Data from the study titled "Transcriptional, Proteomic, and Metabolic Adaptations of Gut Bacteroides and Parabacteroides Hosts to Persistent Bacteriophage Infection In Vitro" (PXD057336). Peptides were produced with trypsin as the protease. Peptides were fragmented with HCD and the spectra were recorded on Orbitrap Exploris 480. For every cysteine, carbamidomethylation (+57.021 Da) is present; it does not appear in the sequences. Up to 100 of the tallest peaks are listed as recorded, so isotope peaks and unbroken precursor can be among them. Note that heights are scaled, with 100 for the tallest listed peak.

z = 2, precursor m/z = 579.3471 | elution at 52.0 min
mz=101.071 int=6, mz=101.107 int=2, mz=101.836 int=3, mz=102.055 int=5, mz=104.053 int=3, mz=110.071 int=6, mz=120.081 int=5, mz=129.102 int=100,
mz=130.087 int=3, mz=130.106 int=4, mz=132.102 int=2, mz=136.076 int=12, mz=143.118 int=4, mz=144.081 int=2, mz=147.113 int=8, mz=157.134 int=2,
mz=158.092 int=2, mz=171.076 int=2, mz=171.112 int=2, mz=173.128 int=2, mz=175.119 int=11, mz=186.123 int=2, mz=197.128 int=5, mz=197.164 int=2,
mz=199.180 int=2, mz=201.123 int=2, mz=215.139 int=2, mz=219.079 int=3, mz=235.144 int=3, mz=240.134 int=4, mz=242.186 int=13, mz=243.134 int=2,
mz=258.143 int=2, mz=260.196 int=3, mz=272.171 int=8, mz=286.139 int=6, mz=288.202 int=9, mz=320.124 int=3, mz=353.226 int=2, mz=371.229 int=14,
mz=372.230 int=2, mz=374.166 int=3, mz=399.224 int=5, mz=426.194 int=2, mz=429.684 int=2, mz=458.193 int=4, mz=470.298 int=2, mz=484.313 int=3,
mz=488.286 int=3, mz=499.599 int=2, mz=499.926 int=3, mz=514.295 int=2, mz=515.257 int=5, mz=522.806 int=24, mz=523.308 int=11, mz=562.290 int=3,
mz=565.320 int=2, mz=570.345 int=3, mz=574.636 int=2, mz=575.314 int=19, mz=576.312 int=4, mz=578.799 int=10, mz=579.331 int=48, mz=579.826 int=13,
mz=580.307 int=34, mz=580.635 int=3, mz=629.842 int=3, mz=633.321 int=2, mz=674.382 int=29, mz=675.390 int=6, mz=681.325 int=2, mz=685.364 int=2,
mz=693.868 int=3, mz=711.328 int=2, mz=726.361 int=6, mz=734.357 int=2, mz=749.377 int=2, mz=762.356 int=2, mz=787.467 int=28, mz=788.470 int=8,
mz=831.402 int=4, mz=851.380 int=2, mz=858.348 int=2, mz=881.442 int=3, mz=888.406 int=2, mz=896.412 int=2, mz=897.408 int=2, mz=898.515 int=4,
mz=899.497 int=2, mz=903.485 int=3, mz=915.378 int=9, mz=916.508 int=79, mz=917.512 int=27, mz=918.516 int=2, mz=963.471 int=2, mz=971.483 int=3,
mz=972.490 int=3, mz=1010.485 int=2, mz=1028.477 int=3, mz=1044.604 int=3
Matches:
1. IKEIVSALER, probability 0.98
Modified residues: none
Formula: C51H92N14O16
Residues whose order the peaks leave open: A7-E9
Fragment ions: immonium K at 101.11, immonium E at 102.06, y1-17 at 158.09, y1 at 175.12, internal EI-28 at 215.14, internal KE-18 at 240.13, b2 at 242.19, internal EI at 243.13, internal KE at 258.14, b3 at 371.23, b3 isotope at 372.23, internal KEIV at 470.30, b4 at 484.31, y4 at 488.29, y9-17^2 at 514.30, y9^2 at 522.81, y9^2 isotope at 523.31, prec-18^2 at 570.35, y5 at 575.31, y6 at 674.38, y6 isotope at 675.39, y7 at 787.47, y7 isotope at 788.47, y8 at 916.51, y8 isotope at 917.51, y8 2nd isotope at 918.52, y9 at 1044.60